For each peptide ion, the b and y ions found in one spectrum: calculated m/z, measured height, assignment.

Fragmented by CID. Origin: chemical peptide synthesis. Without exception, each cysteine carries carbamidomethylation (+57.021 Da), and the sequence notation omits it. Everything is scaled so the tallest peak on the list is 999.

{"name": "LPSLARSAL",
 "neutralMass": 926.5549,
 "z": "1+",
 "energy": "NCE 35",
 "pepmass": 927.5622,
 "peak_mz": [290.171,298.176,411.260,446.272,482.297,517.309,630.393,638.398,717.425,725.430,796.468,814.478],
 "intensity": [2,57,65,32,92,48,96,449,376,170,260,999],
 "ann": ["y3","b3","b4","y4","b5","y5","y6","b6","y7","b7","b8","y8"]}

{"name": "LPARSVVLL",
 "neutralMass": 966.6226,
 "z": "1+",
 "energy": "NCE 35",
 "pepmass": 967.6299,
 "peak_mz": [282.181,344.254,438.282,443.323,525.314,530.355,624.383,686.456,723.451,757.493,836.535,854.546],
 "intensity": [8,3,148,4,47,2,60,157,222,146,633,999],
 "ann": ["b3","y3","b4","y4","b5","y5","b6","y6","b7","y7","b8","y8"]}

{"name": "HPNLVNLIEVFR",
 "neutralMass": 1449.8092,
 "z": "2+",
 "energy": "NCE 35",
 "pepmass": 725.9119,
 "peak_mz": [235.119,322.187,338.182,349.162,421.256,451.266,462.246,495.293,550.298,561.314,565.322,608.856,657.382,663.382,675.357,776.466,788.441,890.509,901.525,989.578,1030.568,1102.662,1129.636,1216.705,1276.705,1313.758],
 "intensity": [218,13,1,2,42,11,14,1,60,37,12,15,999,100,19,46,14,149,40,108,25,246,8,719,21,89],
 "ann": ["b2","y2","b6 2+","b3","y3","b8 2+","b4","y8 2+","y4","b5","b10 2+","y10 2+","y11 2+","y5","b6","y6","b7","y7","b8","y8","b9","y9","b10","y10","b11","y11"]}

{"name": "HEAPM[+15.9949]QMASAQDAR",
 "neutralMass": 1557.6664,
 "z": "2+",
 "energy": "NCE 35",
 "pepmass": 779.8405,
 "peak_mz": [246.156,267.109,338.146,421.170,425.198,456.689,489.227,489.242,500.205,560.279,562.745,582.234,599.753,611.271,646.790,647.311,710.293,711.311,718.348,841.333,849.388,912.370,977.447,999.402,1124.482,1198.498,1221.535,1292.572,1313.525,1421.615],
 "intensity": [216,160,185,30,46,27,47,47,43,167,61,35,26,382,477,477,95,213,150,76,105,136,161,50,61,76,947,999,609,110],
 "ann": ["y2","b2","b3","b7 2+","y8 2+","b8 2+","y9 2+","y4","b9 2+","y5","y10 2+","b5","b11 2+","y11 2+","y12 2+","y6","b6","y13 2+","y7","b7","y8","b8","y9","b9","y10","b11","y11","y12","b12","y13"]}

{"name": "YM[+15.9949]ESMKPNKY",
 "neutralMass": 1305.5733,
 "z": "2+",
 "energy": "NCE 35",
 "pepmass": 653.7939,
 "peak_mz": [310.176,311.106,325.187,424.219,434.223,440.149,442.188,498.745,499.210,521.272,527.181,563.257,572.262,658.221,780.407,786.316,867.439,883.369,996.482,997.412,1125.507,1143.517],
 "intensity": [81,227,7,34,90,165,8,79,79,433,75,999,890,90,114,118,266,14,454,220,16,14],
 "ann": ["y2","b2","y5 2+","y3","y7 2+","b3","b7 2+","y8 2+","b8 2+","y4","b4","b9 2+","y9 2+","b5","y6","b6","y7","b7","y8","b8","b9","y9"]}

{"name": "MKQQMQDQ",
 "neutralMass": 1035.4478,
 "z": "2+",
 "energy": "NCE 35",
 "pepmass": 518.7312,
 "peak_mz": [147.076,260.143,262.103,324.154,388.183,388.201,390.162,445.697,453.211,647.300,649.261,775.359,777.320,890.386,905.415],
 "intensity": [6,562,733,38,447,447,546,455,139,788,372,999,893,832,165],
 "ann": ["y1","b2","y2","b5 2+","b6 2+","b3","y3","b7 2+","y7 2+","b5","y5","b6","y6","b7","y7"]}

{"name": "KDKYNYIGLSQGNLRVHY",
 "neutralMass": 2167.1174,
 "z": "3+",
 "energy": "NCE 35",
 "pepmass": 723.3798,
 "peak_mz": [244.129,268.147,287.658,319.140,325.169,344.200,372.224,401.222,406.701,418.208,429.733,463.243,493.762,535.287,537.278,548.295,574.310,591.811,593.820,622.331,649.330,655.841,678.873,684.351,687.394,741.373,760.404,797.915,801.437,812.394,817.426,858.458,875.965,898.958,925.478,925.500,982.499,986.517,994.029,1020.518,1073.549,1095.583,1182.615,1186.633,1243.654,1310.674,1356.738,1367.695,1481.738,1519.802],
 "intensity": [36,2,5,110,15,9,46,23,22,63,26,33,27,63,173,74,174,90,72,252,98,162,105,59,98,38,89,50,100,74,182,350,295,414,999,999,84,180,261,731,194,108,32,15,64,9,6,2,5,3],
 "ann": ["b2","b4 2+","y4 2+","y2","b5 2+","y5 2+","b3","y6 2+","b6 2+","y3","y7 2+","b7 2+","y8 2+","b4","y9 2+","b9 2+","y4","b10 2+","y10 2+","y11 2+","b5","b11 2+","y12 2+","b12 2+","y5","b13 2+","y13 2+","b14 2+","y6","b6","y14 2+","y7","b15 2+","y15 2+","b7","b16 2+","b8","y8","b17 2+","y17 2+","y9","b9","b10","y10","y11","b11","y12","b12","b13","y13"]}

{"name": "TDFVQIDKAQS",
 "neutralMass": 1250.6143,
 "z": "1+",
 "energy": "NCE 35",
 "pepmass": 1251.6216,
 "peak_mz": [364.150,433.241,463.219,548.267,591.277,661.352,704.361,789.410,819.388,888.479,947.483,1018.520,1035.547,1146.579,1150.574],
 "intensity": [22,72,56,157,129,116,206,76,190,37,133,999,501,916,15],
 "ann": ["b3","y4","b4","y5","b5","y6","b6","y7","b7","y8","b8","b9","y9","b10","y10"]}

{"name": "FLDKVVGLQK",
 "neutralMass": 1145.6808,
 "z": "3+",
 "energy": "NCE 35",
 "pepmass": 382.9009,
 "peak_mz": [138.089,147.113,194.631,223.142,252.644,261.160,272.676,275.171,302.179,322.211,351.713,376.187,386.258,388.255,436.766,443.771,445.277,500.314,504.282,544.345,603.350,643.414,702.419,759.440,771.509,872.524],
 "intensity": [1,12,4,18,2,117,67,12,21,13,103,29,14,10,7,999,390,360,36,78,93,31,15,4,3,6],
 "ann": ["y2 2+","y1","y3 2+","y4 2+","b4 2+","b2","y5 2+","y2","b5 2+","y6 2+","b6 2+","b3","y7 2+","y3","b8 2+","y8 2+","y4","y9 2+","b4","y5","b5","y6","b6","b7","y7","b8"]}

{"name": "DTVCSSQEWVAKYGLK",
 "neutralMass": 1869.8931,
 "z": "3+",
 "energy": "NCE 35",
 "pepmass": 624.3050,
 "peak_mz": [217.082,260.197,316.150,317.218,340.211,389.745,476.181,480.282,482.784,547.306,563.213,608.377,611.335,650.245,654.851,679.414,696.317,698.367,777.848,778.382,778.482,806.359,827.917,862.901,907.346,964.561,1093.604,1192.494,1221.663,1263.531],
 "intensity": [28,7,15,6,13,6,27,15,11,37,23,77,40,22,68,20,7,305,20,999,999,7,486,12,4,3,3,1,1,2],
 "ann": ["b2","y2","b3","y3","y6 2+","y7 2+","b4","y4","y8 2+","y9 2+","b5","y5","y10 2+","b6","y11 2+","y6","b12 2+","y12 2+","b13 2+","y13 2+","y7","b14 2+","y14 2+","b15 2+","b8","y8","y9","b10","y10","b11"]}

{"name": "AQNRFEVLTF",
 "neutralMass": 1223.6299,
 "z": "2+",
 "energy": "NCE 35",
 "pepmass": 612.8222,
 "peak_mz": [166.086,200.103,267.134,314.146,373.683,380.218,423.217,456.253,470.247,479.286,479.759,513.274,530.283,577.304,617.315,746.358,755.397,845.426,911.499,958.510,1025.542,1059.558],
 "intensity": [1,6,233,6,2,79,15,11,23,117,117,57,999,4,2,76,9,269,5,476,12,40],
 "ann": ["y1","b2","y2","b3","b6 2+","y3","b7 2+","y7 2+","b4","y4","b8 2+","y8 2+","b9 2+","y9 2+","b5","b6","y6","b7","y7","b8","y8","b9"]}

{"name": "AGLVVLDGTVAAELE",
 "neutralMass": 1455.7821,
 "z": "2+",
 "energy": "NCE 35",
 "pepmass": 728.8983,
 "peak_mz": [242.150,261.145,341.218,390.187,440.287,461.224,532.261,553.371,631.330,668.398,789.399,826.467,904.426,925.535,996.572,1017.510,1067.609,1116.578,1196.652,1215.647,1309.736,1328.731,1385.752],
 "intensity": [59,306,161,233,311,218,794,417,212,354,243,211,433,783,388,388,691,196,999,47,362,6,5],
 "ann": ["b3","y2","b4","y3","b5","y4","y5","b6","y6","b7","y8","b9","y9","b10","b11","y10","b12","y11","b13","y12","b14","y13","y14"]}

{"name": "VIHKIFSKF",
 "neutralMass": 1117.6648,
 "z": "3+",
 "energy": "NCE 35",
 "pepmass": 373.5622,
 "peak_mz": [166.086,213.160,239.660,264.644,294.181,296.202,321.186,350.219,381.213,385.234,413.253,453.763,477.300,478.314,510.305,528.282,591.398,641.366,738.466,769.461,825.498,906.520],
 "intensity": [21,92,10,7,4,37,21,25,19,34,1,999,24,23,253,43,4,25,1,10,1,1],
 "ann": ["y1","b2","b4 2+","y4 2+","y2","b5 2+","y5 2+","b3","y3","y6 2+","b7 2+","y7 2+","b8 2+","b4","y8 2+","y4","b5","y5","b6","y6","b7","y7"]}